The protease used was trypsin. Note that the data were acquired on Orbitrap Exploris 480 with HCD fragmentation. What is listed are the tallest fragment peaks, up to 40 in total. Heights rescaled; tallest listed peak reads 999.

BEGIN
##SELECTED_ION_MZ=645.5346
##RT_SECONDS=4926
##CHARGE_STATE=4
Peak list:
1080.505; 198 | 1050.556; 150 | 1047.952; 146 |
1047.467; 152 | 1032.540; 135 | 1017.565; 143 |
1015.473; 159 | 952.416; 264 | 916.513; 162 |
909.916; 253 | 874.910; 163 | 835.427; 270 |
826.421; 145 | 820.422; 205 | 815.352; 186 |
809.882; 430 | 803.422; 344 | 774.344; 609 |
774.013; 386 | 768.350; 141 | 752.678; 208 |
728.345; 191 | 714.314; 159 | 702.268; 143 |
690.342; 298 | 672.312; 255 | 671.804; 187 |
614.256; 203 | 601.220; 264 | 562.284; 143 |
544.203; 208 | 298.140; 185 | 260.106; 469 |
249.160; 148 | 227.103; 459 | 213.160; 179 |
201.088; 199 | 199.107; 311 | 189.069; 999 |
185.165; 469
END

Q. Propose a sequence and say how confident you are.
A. MGAPEAGM[Oxidation]AEYLFDKHTLGHGDES
Est. probability: 99%

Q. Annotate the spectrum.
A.
- 189.069: b2
- 199.107: int PE-28
- 201.088: int EA
- 227.103: int PE
- 260.106: b3
- 298.140: int APE
- 544.203: y5
- 601.220: y6
- 614.256: b7
- 671.804: y12(2+)
- 728.345: y13(2+)
- 774.013: y21(3+)
- 774.344: y21(3+) M+1
- 809.882: y14(2+)
- 815.352: y8
- 909.916: y16(2+)
- 952.416: y9
- 1047.467: y19(2+)
- 1080.505: y10

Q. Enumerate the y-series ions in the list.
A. y5, y6, y8, y9, y10, y12, y13, y14, y16, y19 and y21.

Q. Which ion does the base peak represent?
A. Ion b2 is the peak at m/z 189.069: the first 2 residues (MG), charge 1+.

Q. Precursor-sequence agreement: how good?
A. With a calculated m/z of 645.5349, the error comes to -0.4 ppm.